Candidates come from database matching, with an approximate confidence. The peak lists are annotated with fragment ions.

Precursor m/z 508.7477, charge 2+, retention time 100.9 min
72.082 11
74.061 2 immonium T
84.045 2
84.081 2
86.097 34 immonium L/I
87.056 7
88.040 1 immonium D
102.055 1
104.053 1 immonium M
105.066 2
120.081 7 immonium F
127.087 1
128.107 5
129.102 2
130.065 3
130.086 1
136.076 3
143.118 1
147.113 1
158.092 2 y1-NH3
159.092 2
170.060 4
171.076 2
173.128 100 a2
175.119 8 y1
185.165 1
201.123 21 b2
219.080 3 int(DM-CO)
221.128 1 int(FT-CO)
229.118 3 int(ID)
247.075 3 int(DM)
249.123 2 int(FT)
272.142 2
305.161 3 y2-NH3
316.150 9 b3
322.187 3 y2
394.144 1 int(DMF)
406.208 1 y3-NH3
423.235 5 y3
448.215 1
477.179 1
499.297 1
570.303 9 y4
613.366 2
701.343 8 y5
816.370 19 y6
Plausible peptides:
1. SIDMFTFR - near certain, 99%
Modified residues: none
Molecular formula: C46H69N11O13S
Calculated mass: 1015.4797 Da
Precursor mass error: +1.1 ppm
Intensity explained: 81%
Taxon: Dicentrarchus labrax
Order not shown by the fragments: S1-I2

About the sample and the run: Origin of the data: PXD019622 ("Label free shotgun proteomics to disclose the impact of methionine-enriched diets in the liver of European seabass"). Origin (species): Dicentrarchus labrax. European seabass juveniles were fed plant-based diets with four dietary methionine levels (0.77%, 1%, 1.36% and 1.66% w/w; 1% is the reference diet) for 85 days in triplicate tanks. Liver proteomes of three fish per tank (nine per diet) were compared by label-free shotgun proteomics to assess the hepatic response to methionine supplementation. Digested with trypsin. Spectrometer: Q Exactive.